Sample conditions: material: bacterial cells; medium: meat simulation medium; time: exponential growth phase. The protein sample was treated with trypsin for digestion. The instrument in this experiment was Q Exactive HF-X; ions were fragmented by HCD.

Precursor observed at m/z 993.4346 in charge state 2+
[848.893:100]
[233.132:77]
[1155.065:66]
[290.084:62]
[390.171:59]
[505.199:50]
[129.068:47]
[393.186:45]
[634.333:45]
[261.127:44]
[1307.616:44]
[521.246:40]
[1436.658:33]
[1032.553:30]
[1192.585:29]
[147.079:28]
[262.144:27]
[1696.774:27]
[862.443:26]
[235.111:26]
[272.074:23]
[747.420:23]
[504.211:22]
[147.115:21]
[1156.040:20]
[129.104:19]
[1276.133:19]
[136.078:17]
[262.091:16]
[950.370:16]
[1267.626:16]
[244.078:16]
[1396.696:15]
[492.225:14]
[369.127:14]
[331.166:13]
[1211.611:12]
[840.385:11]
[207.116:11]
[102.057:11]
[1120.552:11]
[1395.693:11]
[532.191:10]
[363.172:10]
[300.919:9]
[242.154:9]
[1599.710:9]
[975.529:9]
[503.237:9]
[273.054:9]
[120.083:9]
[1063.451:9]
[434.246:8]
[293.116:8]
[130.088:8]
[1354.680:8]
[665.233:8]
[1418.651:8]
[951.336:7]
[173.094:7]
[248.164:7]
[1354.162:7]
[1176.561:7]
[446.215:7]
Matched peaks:
848.893 → y14++
233.132 → internal PY-CO
290.084 → b2
390.171 → internal PYE
505.199 → internal PYED
393.186 → y3
634.333 → y5
261.127 → internal PY
1307.616 → y11
521.246 → y4
1436.658 → y12
1032.553 → y9
1192.585 → y10
262.144 → y2
1696.774 → y14
862.443 → y7
272.074 → b2-H2O
747.420 → y6
147.115 → y1
129.104 → y1-H2O
136.078 → Imm-Y
262.091 → a2
369.127 → b3-H2O
840.385 → y14-NH3++
102.057 → a1
532.191 → b4-H2O
242.154 → internal LQ
1599.710 → y13
975.529 → y8
503.237 → y4-H2O
293.116 → internal YE
130.088 → y1-NH3
665.233 → internal PYEDC[Carbamidomethyl]
1418.651 → y12-H2O
Likeliest peptide: EC[Carbamidomethyl]PYEDC[Carbamidomethyl]GLDILQMDK, 99%
Molecular formula: C82H128N20O31S3
Calculated mass: 1984.8217 Da
Precursor error: +16.6 ppm
Backbone bonds with an ion: 14 of 15
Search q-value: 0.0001
Protein's organism: Carnobacterium maltaromaticum
Residues whose order the peaks leave open: E1-C2